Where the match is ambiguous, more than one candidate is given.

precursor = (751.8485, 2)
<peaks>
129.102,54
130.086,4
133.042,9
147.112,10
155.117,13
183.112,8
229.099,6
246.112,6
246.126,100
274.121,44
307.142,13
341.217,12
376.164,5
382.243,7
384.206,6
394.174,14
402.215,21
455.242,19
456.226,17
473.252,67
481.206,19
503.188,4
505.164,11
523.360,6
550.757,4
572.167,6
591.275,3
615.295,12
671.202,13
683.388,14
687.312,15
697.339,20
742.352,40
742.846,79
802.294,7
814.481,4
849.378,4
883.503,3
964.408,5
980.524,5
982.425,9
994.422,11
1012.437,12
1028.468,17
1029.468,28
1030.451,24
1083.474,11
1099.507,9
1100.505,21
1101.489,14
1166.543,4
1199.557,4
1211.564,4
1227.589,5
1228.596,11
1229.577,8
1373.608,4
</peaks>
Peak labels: 147.112 (y1), 307.142 (y2), 394.174 (y3), 481.206 (y4), 1030.451 (y9), 1229.577 (y11), 615.295 (y11(2+)), 274.121 (b2), 402.215 (b3), 473.252 (b4), 683.388 (b6), 883.503 (b8), 129.102 (y1-H2O), 130.086 (y1-NH3), 376.164 (y3-H2O), 802.294 (y7-H2O), 1012.437 (y9-H2O), 1083.474 (y10-H2O), 1211.564 (y11-H2O), 384.206 (b3-H2O), 455.242 (b4-H2O), 456.226 (b4-NH3), 133.042 (a1), 246.126 (a2), 742.846 (prec-H2O(2+))
Best match: C(cam)LKAPILSDSSC(cam)K, carrying an aluminium ion in place of three protons (+23.958 Da) at an undetermined site
P(correct): 90%
Protein: Serine protease 1 (PRSS1, P00760)
Taxon: Bos taurus
Precursor neutral mass: 1501.682 Da

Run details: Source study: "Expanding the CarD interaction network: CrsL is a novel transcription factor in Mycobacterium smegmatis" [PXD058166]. Sample species: Mycolicibacterium smegmatis. Enzymatic digestion was performed using trypsin. Spectra were acquired by HCD fragmentation; the instrument was Orbitrap Fusion Lumos.